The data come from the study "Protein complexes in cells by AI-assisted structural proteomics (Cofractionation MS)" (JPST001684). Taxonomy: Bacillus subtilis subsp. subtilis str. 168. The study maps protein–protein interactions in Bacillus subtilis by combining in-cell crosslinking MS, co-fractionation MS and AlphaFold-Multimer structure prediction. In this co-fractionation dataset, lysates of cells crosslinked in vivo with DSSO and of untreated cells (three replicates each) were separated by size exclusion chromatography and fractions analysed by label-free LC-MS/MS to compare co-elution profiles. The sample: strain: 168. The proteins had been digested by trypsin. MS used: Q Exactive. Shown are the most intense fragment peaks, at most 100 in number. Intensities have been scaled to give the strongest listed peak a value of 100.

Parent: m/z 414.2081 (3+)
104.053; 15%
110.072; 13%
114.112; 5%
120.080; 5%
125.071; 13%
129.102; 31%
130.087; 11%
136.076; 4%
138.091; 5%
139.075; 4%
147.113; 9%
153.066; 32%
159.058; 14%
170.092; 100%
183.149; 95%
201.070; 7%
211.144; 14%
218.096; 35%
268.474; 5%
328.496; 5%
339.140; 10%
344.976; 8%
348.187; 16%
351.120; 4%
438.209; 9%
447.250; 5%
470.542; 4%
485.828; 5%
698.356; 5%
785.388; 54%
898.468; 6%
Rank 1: NMPISGGHVGGSK [99%]
Modified residues: none; Mass error: -0.4 ppm; Cleavages seen: 6 of 12; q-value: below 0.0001; Protein: Aerobic glycerol-3-phosphate dehydrogenase (glpD, P18158); Protein positions: 410-422; Species: Bacillus subtilis; Observed mass: 1239.602 Da; Residues whose order the peaks leave open: N1-P3, G6-H8, G10-S12
Peaks accounted for: 104.053: imm. M, 110.072: imm. H, 129.102: y1-H2O, 130.087: y1-NH3, 147.113: y1, 218.096: a2, 339.140: SGGH internal, 348.187: y4, 438.209: b4-H2O, 447.250: y5, 698.356: y8, 785.388: y9, 898.468: y10